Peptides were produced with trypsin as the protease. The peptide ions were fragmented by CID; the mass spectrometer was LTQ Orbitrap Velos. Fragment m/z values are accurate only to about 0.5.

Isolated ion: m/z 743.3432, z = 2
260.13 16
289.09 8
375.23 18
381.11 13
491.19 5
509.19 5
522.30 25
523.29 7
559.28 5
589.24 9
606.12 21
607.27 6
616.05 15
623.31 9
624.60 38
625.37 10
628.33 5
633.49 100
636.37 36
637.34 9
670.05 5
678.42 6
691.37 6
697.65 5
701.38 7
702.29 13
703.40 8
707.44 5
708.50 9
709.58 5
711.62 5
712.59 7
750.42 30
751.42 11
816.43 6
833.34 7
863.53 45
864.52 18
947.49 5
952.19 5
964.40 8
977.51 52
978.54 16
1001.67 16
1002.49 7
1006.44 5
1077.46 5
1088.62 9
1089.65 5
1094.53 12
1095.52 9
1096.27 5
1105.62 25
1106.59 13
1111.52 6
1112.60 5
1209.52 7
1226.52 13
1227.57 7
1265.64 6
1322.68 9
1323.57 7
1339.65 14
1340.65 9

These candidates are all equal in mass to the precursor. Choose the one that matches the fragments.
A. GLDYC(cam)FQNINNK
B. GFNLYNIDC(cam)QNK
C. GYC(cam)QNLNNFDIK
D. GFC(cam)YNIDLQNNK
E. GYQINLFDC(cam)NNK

Answer: C (GYC(cam)QNLNNFDIK). A count of matched b and y ions gives 3 for A, 2 for B, 17 for C, 4 for D and 5 for E.

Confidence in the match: 0.99
Marked peaks:
* 260.13 = y_2
* 375.23 = y_3
* 522.30 = y_4
* 636.37 = y_5
* 750.42 = y_6
* 863.53 = y_7
* 977.51 = y_8
* 1105.62 = y_9
* 1265.64 = y_10
* 633.49 = y_10^2
* 381.11 = b_3
* 509.19 = b_4
* 623.31 = b_5
* 964.40 = b_8
* 1111.52 = b_9
* 1226.52 = b_10
* 1339.65 = b_11
* 1088.62 = y_9-NH3
* 624.60 = y_10-H2O^2
* 491.19 = b_4-H2O
* 606.12 = b_5-NH3
* 833.34 = b_7-NH3
* 947.49 = b_8-NH3
* 1094.53 = b_9-NH3
* 1209.52 = b_10-NH3
* 523.29 = y_4+i
* 607.27 = b_5-NH3+i
* 637.34 = y_5+i
* 751.42 = y_6+i
* 864.52 = y_7+i
* 978.54 = y_8+i
* 1089.65 = y_9-NH3+i
* 1095.52 = b_9-NH3+i
* 1106.59 = y_9+i
* 1112.60 = b_9+i
* 1227.57 = b_10+i
* 1340.65 = b_11+i